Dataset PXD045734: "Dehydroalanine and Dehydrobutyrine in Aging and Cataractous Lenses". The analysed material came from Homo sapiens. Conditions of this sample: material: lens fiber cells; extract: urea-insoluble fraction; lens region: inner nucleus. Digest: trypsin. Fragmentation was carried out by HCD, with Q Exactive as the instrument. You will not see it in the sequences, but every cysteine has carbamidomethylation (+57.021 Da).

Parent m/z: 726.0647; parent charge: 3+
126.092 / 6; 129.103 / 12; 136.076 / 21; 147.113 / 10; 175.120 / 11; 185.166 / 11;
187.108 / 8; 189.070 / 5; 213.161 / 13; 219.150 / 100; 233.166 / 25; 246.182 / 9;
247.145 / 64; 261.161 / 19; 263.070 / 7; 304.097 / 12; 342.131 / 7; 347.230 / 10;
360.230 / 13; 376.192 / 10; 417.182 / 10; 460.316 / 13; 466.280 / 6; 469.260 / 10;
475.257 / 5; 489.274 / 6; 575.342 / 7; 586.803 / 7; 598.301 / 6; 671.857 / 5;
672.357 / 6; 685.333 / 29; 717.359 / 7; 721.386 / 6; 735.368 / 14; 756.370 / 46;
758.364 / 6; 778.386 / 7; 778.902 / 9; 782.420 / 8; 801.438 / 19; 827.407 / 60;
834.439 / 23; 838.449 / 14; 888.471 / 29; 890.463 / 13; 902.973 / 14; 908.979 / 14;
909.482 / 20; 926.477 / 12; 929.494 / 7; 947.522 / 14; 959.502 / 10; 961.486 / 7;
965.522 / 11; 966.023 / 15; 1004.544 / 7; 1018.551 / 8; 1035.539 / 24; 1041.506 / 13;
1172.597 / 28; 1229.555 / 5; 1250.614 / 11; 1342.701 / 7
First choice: FVIFLDVK(+42.01)HFSPEDLTVK [0.90]
PTMs: acetylation on K8; Chemical formula: C105H158N22O28; Monoisotopic mass: 2175.1616 Da; Precursor mass error: +4.9 ppm; Matched intensity: 47%; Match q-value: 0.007; Precursor neutral mass: 2175.172 Da; Order taken from the database: F1-V2, F4-L5, P12-E13
Marked peaks: 126.092 (Imm-K(ac)-NH3), 129.103 (y1-H2O+), 147.113 (y1+), 219.150 (a2+), 246.182 (y2+), 247.145 (b2+), 342.131 (int PED), 347.230 (y3+), 360.230 (b3+), 460.316 (y4+), 475.257 (int FLDV), 489.274 (int IFLD), 575.342 (y5+), 586.803 (y10++), 671.857 (y11++), 672.357 (y11++ iso1), 721.386 (y12++), 778.902 (y13++), 801.438 (y7+), 888.471 (y8+), 908.979 (y15++), 909.482 (y15++ iso1), 965.522 (y16++), 966.023 (y16++ iso1), 1035.539 (y9+), 1172.597 (y10+), 1342.701 (y11+)